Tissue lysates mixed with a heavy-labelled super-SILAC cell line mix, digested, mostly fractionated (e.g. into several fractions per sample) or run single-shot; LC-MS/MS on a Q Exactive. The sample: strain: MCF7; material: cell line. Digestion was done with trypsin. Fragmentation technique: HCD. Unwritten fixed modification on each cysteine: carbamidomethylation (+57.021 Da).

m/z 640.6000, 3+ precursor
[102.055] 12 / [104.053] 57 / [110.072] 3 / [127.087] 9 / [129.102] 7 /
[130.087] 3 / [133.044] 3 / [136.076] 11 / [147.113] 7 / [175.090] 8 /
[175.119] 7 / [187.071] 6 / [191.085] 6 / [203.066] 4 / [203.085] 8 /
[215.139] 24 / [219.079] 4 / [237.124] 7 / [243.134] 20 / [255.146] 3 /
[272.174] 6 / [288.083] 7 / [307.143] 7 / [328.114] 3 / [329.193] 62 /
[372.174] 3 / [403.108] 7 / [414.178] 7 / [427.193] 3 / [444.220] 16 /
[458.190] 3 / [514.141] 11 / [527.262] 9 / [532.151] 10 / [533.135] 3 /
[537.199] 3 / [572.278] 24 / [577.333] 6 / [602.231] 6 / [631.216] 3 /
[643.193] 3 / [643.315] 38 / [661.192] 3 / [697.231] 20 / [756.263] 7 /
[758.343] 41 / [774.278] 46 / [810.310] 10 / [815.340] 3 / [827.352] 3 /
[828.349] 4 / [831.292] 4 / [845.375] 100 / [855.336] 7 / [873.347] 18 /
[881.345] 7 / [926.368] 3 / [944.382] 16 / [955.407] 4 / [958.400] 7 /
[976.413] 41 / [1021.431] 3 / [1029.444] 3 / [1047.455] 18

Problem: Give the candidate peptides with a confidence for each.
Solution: LEEDDGDVAMSDAQDGPR
Certainty: 99%

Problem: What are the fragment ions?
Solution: 102.055 Imm-E | 104.053 Imm-M | 175.090 int. AM-CO | 175.119 y1 | 187.071 int. DA | 191.085 int. MS-CO | 203.066 int. SD | 203.085 int. AM | 215.139 a2 | 219.079 int. MS | 243.134 b2 | 255.146 y2-NH3 | 272.174 y2 | 288.083 int. DDG | 329.193 y3 | 372.174 b3 | 403.108 int. DDGD | 427.193 y4-NH3 | 444.220 y4 | 572.278 y5 | 602.231 b5 | 643.315 y6 | 756.263 b7-H2O | 758.343 y7 | 774.278 b7 | 828.349 y8-NH3 | 845.375 y8 | 855.336 b8-H2O | 873.347 b8 | 926.368 b9-H2O | 944.382 b9 | 958.400 y9-H2O | 976.413 y9 | 1029.444 y10-H2O | 1047.455 y10

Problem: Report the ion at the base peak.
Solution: Identity of m/z 845.375: y8 - the last 8 residues (SDAQDGPR), charge 1+.

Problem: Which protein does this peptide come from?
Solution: Nuclear RNA export factor 1 (NXF1, Q9UBU9), residues 52 to 69.